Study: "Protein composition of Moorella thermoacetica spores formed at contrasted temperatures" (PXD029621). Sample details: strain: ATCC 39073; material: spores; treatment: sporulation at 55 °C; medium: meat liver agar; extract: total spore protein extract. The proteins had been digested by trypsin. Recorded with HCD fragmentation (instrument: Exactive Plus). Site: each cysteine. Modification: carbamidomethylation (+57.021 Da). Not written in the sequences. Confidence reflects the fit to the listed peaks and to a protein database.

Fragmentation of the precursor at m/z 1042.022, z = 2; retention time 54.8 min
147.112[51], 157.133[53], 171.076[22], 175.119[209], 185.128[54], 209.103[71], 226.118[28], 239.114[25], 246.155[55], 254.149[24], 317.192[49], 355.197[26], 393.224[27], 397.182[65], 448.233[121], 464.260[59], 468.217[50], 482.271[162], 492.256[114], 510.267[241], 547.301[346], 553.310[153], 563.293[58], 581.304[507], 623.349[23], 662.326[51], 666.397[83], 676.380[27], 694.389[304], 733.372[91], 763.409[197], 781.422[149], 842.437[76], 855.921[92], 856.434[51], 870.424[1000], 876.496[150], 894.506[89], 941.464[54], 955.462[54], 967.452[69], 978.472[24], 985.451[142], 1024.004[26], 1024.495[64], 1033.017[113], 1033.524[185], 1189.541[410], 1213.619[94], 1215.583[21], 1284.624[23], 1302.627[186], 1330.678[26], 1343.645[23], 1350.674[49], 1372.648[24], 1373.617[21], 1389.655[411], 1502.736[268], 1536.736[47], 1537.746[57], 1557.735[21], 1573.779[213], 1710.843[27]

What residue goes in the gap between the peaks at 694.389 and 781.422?
Here the gap is 87.033, a match for serine (S) with its residue mass of 87.032.

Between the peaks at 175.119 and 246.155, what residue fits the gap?
Gap of 71.036 observed, consistent with residue mass 71.037 for alanine (A).

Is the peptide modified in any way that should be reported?
Negative.

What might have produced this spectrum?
{"ALSTHALSIFGDHADVMAAR": "99%"}

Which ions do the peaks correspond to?
* 157.133 = a2
* 175.119 = y1
* 185.128 = b2
* 209.103 = internal HA
* 239.114 = internal TH
* 246.155 = y2
* 254.149 = b3-H2O
* 317.192 = y3
* 355.197 = b4-H2O
* 397.182 = internal STHA
* 448.233 = y4
* 482.271 = a5
* 492.256 = b5-H2O
* 510.267 = b5
* 547.301 = y5
* 553.310 = a6
* 563.293 = b6-H2O
* 581.304 = b6
* 662.326 = y6
* 666.397 = a7
* 676.380 = b7-H2O
* 694.389 = b7
* 733.372 = y7
* 763.409 = b8-H2O
* 781.422 = b8
* 855.921 = y16^2
* 870.424 = y8
* 876.496 = b9-H2O
* 894.506 = b9
* 985.451 = y9
* 1033.017 = precursor-H2O^2
* 1033.524 = precursor-H2O^2 13C
* 1189.541 = y11
* 1213.619 = b12
* 1284.624 = y12-H2O
* 1302.627 = y12
* 1350.674 = b13
* 1389.655 = y13
* 1502.736 = y14
* 1536.736 = b15
* 1537.746 = b15 13C
* 1573.779 = y15
* 1710.843 = y16